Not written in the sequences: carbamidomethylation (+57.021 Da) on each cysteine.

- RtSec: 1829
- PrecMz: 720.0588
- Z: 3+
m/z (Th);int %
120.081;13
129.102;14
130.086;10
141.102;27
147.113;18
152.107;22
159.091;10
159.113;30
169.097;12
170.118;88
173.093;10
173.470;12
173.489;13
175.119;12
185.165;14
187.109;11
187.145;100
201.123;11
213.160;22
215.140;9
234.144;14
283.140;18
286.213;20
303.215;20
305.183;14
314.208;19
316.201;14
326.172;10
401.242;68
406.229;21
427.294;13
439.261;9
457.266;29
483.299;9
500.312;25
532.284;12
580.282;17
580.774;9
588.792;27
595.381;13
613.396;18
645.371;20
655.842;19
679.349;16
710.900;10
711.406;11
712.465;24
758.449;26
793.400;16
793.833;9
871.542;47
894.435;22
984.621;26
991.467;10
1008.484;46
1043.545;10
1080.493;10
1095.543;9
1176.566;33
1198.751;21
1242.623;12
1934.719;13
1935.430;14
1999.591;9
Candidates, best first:
* SVK(hib)VIVVGNPANTNCLTASK, 90%
Mods: hydroxyisobutyrylation on K3 | Backbone bonds with an ion: 14 of 19 | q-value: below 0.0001 | From protein: Malate dehydrogenase, cytoplasmic (Mdh1, P14152) | Stretches of unproven order: S1-V2, V7-N9, P10-A11, C15-L16
Peak labels:
147.113  y1
234.144  y2
305.183  y3
406.229  y4
679.349  y6
793.400  y7
894.435  y8
1008.484  y9
1176.566  y11
588.792  y11++
187.109  b2
401.242  b3
201.123  b3++
500.312  b4
613.396  b5
712.465  b6
129.102  y1-H2O
130.086  y1-NH3
991.467  y9-NH3
580.282  y11-NH3++
169.097  b2-H2O
595.381  b5-H2O
159.113  a2
283.140  int NPA
427.294  int K(hib)VI

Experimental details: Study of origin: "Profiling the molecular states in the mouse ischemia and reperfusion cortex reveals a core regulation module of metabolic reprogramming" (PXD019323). The sample under study is from Mus musculus. Proteins were subjected to digestion with trypsin. Fragmentation: HCD; instrument: Q Exactive Plus.